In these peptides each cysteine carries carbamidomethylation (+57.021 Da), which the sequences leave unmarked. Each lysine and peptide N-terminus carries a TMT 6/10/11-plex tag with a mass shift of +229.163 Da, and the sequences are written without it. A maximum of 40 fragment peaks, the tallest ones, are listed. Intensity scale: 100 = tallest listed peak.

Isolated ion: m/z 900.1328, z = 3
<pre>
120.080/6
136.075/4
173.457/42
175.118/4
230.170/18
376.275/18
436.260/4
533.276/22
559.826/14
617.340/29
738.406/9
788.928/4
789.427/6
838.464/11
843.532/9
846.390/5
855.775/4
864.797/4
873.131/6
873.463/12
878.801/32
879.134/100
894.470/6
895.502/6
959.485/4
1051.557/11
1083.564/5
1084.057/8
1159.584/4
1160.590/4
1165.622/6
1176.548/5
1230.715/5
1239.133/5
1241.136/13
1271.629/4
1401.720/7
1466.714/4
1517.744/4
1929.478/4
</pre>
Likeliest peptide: TSN(+0.98)KIDDIETVINM(+15.99)LCNSR, 85%
Molecular formula: C106[13C]8H194N28[15N]2O40S2; Calculated monoisotopic mass: 2697.3719 Da; Share of listed intensity explained: 41%
What each peak is:
p-CH4SO(3+) 878.801
b7(2+) 617.340
b3 533.276
intact tag 230.170
b6(2+) 559.826
y16-CH4SO(2+) 1051.557
b11(2+) 838.464
b9(2+) 738.406
y16(2+) iso1 1084.057
y12-CH4SO 1401.720
b10(2+) iso1 789.427
y16(2+) 1083.564
y7-CH4SO 846.390
y1 175.118
y10-CH4SO iso1 1160.590
b10(2+) 788.928
y10-CH4SO 1159.584

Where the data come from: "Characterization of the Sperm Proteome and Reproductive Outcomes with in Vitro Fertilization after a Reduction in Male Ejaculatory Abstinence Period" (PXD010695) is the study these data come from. The specimen is from Homo sapiens. Experimental condition: material: sperm from semen; clinical group: normal. Digestion was done with trypsin. The instrument in this experiment was Orbitrap Fusion; ions were fragmented by HCD.